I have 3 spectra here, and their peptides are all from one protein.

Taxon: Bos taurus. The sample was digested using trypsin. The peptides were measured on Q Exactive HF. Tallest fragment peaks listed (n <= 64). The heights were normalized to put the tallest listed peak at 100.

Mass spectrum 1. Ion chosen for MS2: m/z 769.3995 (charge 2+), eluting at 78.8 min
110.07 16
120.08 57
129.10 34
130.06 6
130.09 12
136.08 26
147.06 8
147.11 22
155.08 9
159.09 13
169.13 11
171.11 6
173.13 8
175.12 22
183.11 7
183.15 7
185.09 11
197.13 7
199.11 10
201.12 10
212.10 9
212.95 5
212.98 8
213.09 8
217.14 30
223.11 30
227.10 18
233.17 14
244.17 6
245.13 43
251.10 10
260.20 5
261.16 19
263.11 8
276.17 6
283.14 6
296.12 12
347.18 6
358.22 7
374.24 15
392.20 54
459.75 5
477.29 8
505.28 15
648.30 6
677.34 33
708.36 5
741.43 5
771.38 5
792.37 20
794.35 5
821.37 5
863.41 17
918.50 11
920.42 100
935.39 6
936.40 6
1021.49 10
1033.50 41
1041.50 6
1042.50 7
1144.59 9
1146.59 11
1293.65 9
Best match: MLFLLGADGGC[Propionamide]ITR - 99%
Explained peaks:
- 175.12: y1
- 276.17: y2
- 677.34: y6
- 792.37: y7
- 863.41: y8
- 920.42: y9
- 1033.50: y10
- 1146.59: y11
- 1293.65: y12
- 245.13: b2
- 392.20: b3
- 505.28: b4
- 217.14: a2
- 477.29: a4
- 171.11: int LG
- 233.17: int LF-CO
- 261.16: int LF
- 374.24: int LFL
- 120.08: imm F

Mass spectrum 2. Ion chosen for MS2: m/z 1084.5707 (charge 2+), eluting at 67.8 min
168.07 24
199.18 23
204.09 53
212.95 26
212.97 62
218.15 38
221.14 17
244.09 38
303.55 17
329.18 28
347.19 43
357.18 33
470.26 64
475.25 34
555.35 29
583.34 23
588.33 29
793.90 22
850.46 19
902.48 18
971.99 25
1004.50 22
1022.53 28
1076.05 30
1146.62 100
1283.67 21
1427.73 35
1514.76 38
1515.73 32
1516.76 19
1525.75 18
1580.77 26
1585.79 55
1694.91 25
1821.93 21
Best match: ILQDIASGSHPFSQVLQEAK - 99%
Explained peaks:
- 218.15: y2
- 347.19: y3
- 475.25: y4
- 588.33: y5
- 902.48: y8
- 1146.62: y10
- 1283.67: y11
- 1427.73: y13
- 1514.76: y14
- 1585.79: y15
- 470.26: b4
- 583.34: b5
- 1022.53: b10
- 1821.93: b17
- 329.18: y3-H2O
- 1004.50: b10-H2O
- 199.18: a2
- 555.35: a5
- 1076.05: precursor-NH3^2
- 244.09: int QD
- 357.18: int LQD

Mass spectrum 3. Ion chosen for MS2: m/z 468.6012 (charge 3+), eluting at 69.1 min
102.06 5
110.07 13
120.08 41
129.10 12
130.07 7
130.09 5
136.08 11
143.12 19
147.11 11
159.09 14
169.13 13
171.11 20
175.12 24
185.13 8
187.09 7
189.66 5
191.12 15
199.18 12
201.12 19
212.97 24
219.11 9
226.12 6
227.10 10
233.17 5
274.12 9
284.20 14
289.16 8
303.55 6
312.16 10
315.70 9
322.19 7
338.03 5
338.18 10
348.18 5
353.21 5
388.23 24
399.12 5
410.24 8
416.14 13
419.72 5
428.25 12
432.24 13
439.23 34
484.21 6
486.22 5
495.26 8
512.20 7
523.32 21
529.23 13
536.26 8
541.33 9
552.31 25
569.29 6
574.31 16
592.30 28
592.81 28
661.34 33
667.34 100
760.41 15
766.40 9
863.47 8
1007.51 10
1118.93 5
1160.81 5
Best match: VALIGSPVDLTYR - 99%
Explained peaks:
- 175.12: y1
- 338.18: y2
- 439.23: y3
- 552.31: y4
- 667.34: y5
- 766.40: y6
- 863.47: y7
- 432.24: y7^2
- 1007.51: y9
- 171.11: b2
- 284.20: b3
- 541.33: b6
- 495.26: y9-H2O^2
- 523.32: b6-H2O
- 143.12: a2
- 312.16: int PVD
- 136.08: imm Y
Likely co-fragmented peptide: ANDDIIVSWVNR (3+), giving y2 289.16, y3 388.23, b4 416.14, b5 529.23, y4 574.31, y5 661.34, y6 760.41

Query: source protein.
NADH-ubiquinone oxidoreductase 75 kDa subunit, mitochondrial (NDUFS1, P15690).

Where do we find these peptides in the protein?
VALIGSPVDLTYR (429-441), ILQDIASGSHPFSQVLQEAK (451-470), MLFLLGADGGCITR (544-557).

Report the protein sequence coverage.
They account for 47 of the protein's 727 residues (6%).